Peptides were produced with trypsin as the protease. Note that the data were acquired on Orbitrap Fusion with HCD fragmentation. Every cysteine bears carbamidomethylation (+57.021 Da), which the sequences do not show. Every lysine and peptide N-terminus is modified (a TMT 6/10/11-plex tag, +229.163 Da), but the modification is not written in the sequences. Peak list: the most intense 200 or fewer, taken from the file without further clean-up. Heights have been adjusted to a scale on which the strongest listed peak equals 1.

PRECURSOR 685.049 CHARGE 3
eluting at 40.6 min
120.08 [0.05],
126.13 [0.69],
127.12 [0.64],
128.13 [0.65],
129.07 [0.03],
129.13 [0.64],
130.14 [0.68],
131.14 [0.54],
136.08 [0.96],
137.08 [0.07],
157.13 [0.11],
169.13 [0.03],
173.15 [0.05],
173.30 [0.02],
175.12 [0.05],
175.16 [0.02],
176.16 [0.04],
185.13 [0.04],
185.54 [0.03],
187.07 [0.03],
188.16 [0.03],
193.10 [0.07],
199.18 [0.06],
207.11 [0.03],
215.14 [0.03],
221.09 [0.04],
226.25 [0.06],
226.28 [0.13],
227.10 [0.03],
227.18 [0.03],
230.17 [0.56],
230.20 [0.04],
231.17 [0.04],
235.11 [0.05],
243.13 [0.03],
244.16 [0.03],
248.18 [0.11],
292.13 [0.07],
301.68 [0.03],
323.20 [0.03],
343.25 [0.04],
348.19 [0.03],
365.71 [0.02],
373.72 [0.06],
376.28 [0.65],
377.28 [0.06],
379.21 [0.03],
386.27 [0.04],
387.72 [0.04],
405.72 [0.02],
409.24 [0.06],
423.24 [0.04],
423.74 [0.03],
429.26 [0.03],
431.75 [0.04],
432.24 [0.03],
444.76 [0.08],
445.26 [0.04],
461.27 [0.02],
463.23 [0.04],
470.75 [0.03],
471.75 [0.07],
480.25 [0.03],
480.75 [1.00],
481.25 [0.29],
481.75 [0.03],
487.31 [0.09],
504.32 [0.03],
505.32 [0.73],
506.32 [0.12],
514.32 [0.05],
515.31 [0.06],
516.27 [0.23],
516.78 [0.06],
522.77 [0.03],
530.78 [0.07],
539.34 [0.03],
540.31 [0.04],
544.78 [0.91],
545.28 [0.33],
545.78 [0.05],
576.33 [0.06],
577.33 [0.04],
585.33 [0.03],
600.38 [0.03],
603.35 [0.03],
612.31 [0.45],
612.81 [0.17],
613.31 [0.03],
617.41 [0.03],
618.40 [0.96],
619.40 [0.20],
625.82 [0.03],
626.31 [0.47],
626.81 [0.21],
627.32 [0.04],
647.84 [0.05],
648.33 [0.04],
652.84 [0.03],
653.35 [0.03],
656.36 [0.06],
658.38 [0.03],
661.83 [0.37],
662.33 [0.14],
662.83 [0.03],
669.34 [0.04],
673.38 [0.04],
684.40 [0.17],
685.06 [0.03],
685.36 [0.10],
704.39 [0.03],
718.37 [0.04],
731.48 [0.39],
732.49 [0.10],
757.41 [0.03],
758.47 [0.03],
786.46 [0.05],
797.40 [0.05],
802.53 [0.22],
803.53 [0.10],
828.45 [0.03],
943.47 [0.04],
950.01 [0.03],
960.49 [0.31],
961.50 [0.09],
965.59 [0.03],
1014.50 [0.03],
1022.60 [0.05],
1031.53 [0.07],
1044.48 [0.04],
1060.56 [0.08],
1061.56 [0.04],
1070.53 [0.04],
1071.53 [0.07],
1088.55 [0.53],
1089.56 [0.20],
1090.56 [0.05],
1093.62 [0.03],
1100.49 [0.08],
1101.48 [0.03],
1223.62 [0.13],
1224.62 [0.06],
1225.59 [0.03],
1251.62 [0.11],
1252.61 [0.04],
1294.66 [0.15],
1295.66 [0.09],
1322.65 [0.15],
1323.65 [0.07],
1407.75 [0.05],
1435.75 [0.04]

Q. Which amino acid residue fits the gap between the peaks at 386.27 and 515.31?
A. The separation is 129.04, consistent with glutamate (E) at residue mass 129.04.

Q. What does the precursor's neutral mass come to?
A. It is 2052.125 Da, since (m/z − 1.00728) × 3 gives that value.

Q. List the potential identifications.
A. RESATADAGYAILEK
Confidence: 99%
Lower-ranked matches: n/a

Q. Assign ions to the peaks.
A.
376.28 y1
505.32 y2
618.40 y3
731.48 y4
802.53 y5
965.59 y6
1022.60 y7
386.27 b1
515.31 b2
301.68 b3 2+
673.38 b4
387.72 b5 2+
423.24 b6 2+
960.49 b7
480.75 b7 2+
1031.53 b8
516.27 b8 2+
1088.55 b9
544.78 b9 2+
1251.62 b10
626.31 b10 2+
1322.65 b11
661.83 b11 2+
1435.75 b12
718.37 b12 2+
487.31 y2-H2O
244.16 y2-H2O 2+
600.38 y3-H2O
656.36 b4-NH3
757.41 b5-NH3
379.21 b5-NH3 2+
828.45 b6-NH3
943.47 b7-NH3
471.75 b7-H2O 2+
1014.50 b8-NH3
1070.53 b9-H2O
1071.53 b9-NH3
1060.56 a9
1223.62 a10
1294.66 a11
129.07 int. AG
157.13 int. AI-CO
185.13 int. AI
187.07 int. AD
193.10 int. GY-CO
207.11 int. YA-CO
215.14 int. LE-CO
221.09 int. GY
235.11 int. YA
243.13 int. LE
292.13 int. AGY
461.27 int. YAIL
136.08 imm(Y)
230.17 whole tag
126.13 reporter
127.12 reporter
128.13 reporter
129.13 reporter
130.14 reporter
131.14 reporter
137.08 imm(Y) isotope
231.17 whole tag isotope
377.28 y1 isotope
423.74 b6 2+ isotope
481.25 b7 2+ isotope
481.75 b7 2+ 2nd isotope
506.32 y2 isotope
545.28 b9 2+ isotope
545.78 b9 2+ 2nd isotope
619.40 y3 isotope
626.81 b10 2+ isotope
627.32 b10 2+ 2nd isotope
662.33 b11 2+ isotope
732.49 y4 isotope
803.53 y5 isotope
961.50 b7 isotope
1061.56 a9 isotope
1089.56 b9 isotope
1090.56 b9 2nd isotope
1224.62 a10 isotope
1295.66 a11 isotope
1323.65 b11 isotope

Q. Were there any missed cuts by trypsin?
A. 1, located after R1.

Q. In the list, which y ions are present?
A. y1, y2, y3, y4, y5, y6 and y7.

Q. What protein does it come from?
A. RNA-binding protein 10 (RBM10, P98175), residues 685 to 699.

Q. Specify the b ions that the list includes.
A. b1, b2, b3, b4, b5, b6, b7, b8, b9, b10, b11 and b12.